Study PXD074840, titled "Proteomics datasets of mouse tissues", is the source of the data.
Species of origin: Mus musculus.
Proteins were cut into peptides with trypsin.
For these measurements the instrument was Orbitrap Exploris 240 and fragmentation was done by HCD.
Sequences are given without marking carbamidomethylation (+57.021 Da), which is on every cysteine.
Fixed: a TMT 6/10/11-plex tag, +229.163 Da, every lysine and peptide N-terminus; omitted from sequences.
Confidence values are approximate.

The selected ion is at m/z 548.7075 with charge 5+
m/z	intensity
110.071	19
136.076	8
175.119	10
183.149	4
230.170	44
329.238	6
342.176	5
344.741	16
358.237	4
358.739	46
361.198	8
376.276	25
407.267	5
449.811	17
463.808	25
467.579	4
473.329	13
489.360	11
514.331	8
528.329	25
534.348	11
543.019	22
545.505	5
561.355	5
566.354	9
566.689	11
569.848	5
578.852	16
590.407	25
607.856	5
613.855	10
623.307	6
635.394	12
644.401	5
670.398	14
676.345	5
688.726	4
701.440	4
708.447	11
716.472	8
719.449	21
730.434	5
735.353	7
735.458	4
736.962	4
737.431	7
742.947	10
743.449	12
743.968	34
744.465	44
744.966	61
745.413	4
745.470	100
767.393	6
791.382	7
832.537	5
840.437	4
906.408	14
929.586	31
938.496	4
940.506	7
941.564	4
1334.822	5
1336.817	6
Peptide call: EVSMDDHKLSLDELHRK (fairly high)
Modified residues: only the fixed ones
Elemental formula: C110[13C]12H202N29[15N]3O36S
Mass error: +0.6 ppm
Bonds covered: 7 of 16
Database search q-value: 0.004
Source protein: Sodium/potassium-transporting ATPase subunit alpha-1 (Atp1a1, Q8VDN2)
Measured neutral mass: 2738.501 Da
Interpreted peaks:
immonium H: 110.071
intact tag: 230.170
y1: 376.276
b8^3: 467.579
y10^3: 566.354
y10^3 isotope: 566.689
y8^2: 613.855
y9^2: 670.398
y13^3: 688.726
b5: 791.382
b6: 906.408